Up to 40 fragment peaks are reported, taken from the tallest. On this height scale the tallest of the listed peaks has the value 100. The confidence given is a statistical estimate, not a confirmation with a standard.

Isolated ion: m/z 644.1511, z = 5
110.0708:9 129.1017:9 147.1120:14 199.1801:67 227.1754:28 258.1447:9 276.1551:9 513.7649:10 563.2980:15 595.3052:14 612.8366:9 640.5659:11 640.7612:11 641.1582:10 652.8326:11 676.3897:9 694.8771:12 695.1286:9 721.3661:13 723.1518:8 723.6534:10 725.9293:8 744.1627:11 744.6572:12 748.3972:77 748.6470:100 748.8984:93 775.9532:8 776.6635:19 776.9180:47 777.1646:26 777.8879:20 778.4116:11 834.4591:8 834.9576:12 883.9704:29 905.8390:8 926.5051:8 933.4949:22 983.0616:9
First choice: LLTLFRAGHDQVVVLLHDVRDVSVEEEK
Confidence: probable, 90%
Next best: none found
Modifications: none; Chemical formula: C143H234N40O44; Mass error: -3.5 ppm; Protein match: Cytochrome b-245 chaperone 1 (CYBC1, Q9BQA9); Observed mass: 3215.719 Da; Residues the ladder does not order: T3-V12, V14-L15, L16-H17, V19-E26
Annotated peaks:
* 110.0708 = imm(H)
* 129.1017 = y_1-H2O+
* 147.1120 = y_1+
* 199.1801 = a_2+
* 227.1754 = b_2+
* 258.1447 = y_2-H2O+
* 276.1551 = y_2+
* 595.3052 = y_10++
* 652.8326 = y_11++
* 676.3897 = b_12++
* 777.8879 = y_13++
* 883.9704 = y_15++
* 933.4949 = y_16++

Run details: Source species: Homo sapiens. The proteins had been digested by trypsin. The method of fragmentation was HCD.